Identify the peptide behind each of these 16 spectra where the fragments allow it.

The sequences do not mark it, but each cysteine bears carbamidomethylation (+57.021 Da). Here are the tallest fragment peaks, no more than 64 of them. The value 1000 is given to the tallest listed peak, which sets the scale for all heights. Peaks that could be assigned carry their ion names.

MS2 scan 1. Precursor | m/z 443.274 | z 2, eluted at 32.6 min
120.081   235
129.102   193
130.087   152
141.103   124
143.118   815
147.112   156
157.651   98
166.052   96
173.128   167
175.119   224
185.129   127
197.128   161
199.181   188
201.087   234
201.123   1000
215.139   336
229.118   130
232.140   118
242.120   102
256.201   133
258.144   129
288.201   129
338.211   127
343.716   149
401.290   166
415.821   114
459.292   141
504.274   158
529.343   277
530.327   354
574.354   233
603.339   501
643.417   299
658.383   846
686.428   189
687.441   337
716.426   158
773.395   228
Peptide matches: unidentified

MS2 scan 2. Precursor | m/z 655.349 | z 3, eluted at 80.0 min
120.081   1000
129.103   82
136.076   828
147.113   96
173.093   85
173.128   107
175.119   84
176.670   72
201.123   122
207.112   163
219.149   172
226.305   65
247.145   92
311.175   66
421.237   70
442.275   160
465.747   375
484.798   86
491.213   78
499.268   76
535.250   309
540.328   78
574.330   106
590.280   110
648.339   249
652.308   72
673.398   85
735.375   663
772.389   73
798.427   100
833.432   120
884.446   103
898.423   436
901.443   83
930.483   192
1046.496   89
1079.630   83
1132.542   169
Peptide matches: no peptide assigned

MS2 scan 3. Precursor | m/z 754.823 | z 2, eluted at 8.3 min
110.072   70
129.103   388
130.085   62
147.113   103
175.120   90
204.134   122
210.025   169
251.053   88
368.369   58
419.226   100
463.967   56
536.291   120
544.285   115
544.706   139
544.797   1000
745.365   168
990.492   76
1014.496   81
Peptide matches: unknown

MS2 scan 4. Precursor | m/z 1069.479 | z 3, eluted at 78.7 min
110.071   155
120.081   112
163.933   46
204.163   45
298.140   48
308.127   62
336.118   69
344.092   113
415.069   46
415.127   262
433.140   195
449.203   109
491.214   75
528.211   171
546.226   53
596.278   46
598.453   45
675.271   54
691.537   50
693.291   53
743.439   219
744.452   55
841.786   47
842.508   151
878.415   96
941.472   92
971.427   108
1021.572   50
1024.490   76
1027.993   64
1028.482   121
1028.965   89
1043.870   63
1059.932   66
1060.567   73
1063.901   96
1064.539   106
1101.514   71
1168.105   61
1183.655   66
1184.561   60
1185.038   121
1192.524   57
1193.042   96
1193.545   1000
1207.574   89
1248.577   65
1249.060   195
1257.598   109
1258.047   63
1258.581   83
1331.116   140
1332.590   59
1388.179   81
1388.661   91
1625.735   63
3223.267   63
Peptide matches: unidentified

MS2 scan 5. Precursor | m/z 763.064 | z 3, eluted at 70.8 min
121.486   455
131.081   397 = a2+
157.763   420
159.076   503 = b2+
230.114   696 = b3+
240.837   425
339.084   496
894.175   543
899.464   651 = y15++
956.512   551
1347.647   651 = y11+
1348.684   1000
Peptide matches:
1) SAAFIVTLHPLQSTTPDFWR | about even

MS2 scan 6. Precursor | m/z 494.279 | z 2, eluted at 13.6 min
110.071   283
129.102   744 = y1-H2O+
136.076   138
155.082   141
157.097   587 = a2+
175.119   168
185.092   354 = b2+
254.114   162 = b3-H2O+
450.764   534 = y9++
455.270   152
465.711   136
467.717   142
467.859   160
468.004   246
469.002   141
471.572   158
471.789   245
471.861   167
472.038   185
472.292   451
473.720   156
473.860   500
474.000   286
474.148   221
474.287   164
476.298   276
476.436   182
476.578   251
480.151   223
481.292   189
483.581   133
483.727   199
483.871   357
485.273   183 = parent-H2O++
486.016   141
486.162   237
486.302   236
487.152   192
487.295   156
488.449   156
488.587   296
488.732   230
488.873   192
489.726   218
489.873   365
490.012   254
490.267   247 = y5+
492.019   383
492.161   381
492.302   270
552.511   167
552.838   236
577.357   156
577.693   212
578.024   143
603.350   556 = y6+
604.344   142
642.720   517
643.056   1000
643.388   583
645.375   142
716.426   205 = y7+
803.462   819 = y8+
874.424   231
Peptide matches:
1) SPSLLQSGAK | more likely than not

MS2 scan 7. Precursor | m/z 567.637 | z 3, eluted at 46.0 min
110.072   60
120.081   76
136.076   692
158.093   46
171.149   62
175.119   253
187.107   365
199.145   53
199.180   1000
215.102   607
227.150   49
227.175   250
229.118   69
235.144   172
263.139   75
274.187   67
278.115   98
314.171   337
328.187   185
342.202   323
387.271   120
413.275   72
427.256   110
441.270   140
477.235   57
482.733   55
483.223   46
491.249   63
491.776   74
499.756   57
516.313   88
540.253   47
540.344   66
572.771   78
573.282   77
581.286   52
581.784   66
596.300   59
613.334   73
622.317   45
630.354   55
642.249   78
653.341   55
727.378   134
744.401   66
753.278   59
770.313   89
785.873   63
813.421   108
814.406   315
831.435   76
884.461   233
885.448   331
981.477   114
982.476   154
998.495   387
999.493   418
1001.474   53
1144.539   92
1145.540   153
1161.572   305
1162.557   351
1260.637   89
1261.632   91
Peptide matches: unknown

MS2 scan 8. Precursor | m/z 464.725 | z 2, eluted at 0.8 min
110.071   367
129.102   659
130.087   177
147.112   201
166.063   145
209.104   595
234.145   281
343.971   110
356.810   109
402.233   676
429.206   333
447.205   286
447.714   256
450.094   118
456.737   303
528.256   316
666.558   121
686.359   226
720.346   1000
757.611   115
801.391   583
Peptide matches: none found

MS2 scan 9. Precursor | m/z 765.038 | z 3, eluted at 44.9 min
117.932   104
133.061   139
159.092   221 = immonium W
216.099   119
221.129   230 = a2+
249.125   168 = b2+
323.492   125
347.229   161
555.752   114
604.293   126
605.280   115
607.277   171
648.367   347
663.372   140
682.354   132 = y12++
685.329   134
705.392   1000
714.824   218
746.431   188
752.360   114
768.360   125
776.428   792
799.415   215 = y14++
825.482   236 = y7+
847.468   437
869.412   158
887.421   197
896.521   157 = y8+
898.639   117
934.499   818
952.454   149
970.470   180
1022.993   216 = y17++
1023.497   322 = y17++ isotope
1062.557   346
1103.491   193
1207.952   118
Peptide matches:
1) TFWTCPHCGLHAPLTPLER | highly likely
Stretches of unproven order: T1-F2, W3-C5, P6-H7, C8-H11, P13-R19

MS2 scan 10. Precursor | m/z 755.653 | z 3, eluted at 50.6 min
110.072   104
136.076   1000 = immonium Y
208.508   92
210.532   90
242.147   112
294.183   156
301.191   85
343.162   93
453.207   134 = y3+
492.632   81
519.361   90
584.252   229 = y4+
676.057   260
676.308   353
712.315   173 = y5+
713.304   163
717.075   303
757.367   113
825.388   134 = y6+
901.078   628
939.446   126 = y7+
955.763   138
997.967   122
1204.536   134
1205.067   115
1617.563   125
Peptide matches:
1) NSDDTVTWDEYNIQMYDR | highly likely
Stretches of unproven order: N1-Y11, Y16-R18

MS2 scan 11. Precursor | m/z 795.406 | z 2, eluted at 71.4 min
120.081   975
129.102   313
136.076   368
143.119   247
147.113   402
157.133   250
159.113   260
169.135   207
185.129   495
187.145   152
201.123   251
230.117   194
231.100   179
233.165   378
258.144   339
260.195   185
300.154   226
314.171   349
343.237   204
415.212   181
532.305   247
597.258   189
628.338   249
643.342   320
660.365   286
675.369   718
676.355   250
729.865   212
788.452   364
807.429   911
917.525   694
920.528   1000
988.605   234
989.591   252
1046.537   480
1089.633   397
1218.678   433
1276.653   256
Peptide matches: none found

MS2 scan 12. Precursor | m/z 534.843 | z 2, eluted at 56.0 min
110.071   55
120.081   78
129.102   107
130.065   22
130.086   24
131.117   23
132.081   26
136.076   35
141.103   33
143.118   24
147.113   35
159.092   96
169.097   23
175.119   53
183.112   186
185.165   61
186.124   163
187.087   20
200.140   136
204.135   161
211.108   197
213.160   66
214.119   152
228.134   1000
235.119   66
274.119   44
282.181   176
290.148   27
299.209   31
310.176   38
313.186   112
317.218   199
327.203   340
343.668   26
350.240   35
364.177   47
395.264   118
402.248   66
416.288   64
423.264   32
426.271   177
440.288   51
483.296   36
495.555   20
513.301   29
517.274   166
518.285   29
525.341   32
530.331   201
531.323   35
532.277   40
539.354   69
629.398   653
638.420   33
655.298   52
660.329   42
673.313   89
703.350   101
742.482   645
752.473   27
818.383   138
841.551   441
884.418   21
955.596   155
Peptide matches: unassigned

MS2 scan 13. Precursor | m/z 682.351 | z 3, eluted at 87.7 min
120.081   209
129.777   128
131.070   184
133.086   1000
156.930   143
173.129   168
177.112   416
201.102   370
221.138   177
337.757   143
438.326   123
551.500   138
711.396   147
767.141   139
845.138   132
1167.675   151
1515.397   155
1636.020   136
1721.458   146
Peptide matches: unassigned

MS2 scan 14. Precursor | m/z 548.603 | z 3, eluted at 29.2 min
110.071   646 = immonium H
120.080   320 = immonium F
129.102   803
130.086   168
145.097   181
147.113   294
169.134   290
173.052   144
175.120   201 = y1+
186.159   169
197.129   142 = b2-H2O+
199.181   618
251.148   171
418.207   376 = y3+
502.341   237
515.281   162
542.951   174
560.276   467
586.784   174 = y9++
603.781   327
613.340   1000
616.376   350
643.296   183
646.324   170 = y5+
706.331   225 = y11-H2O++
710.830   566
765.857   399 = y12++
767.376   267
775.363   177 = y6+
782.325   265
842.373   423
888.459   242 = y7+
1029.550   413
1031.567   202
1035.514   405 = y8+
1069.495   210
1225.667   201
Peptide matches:
1) LTEQHFIELDENR | highly likely
Stretches of unproven order: T2-Q4, L9-D10, E11-N12

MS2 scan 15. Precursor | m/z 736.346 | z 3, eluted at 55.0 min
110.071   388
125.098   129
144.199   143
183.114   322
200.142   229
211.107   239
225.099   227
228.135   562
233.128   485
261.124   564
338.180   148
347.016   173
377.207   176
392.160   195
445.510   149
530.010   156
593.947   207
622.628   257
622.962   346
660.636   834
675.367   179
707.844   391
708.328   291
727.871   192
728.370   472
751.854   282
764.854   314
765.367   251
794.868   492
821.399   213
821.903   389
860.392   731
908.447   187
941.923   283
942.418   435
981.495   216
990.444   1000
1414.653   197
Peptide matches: unidentified

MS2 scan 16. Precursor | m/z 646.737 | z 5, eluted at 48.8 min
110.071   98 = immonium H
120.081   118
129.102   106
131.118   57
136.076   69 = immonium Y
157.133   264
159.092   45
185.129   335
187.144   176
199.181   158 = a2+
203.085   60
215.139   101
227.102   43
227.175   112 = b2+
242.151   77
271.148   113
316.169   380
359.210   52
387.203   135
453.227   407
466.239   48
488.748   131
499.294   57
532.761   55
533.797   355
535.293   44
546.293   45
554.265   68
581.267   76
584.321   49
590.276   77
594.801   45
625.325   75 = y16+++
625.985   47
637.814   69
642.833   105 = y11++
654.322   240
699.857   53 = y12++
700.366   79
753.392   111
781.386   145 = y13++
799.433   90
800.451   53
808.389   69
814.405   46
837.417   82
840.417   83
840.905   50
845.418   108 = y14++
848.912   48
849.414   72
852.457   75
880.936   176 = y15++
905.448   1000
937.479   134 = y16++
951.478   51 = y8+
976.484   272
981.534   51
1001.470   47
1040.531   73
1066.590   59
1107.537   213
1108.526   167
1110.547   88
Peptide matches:
1) LIIGQQCDTITILAQYNPHVHQLSSHSR | highly likely
Stretches of unproven order: I3-I12, P18-V20, H21-R28

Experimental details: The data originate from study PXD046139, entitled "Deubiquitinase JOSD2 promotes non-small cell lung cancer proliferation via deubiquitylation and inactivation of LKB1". Species of origin: Homo sapiens. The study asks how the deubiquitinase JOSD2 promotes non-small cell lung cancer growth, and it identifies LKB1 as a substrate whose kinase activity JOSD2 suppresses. Conditions of this sample: material: cell lysate affinity pull-down. The protease used was trypsin. These are HCD spectra acquired on Q Exactive Plus.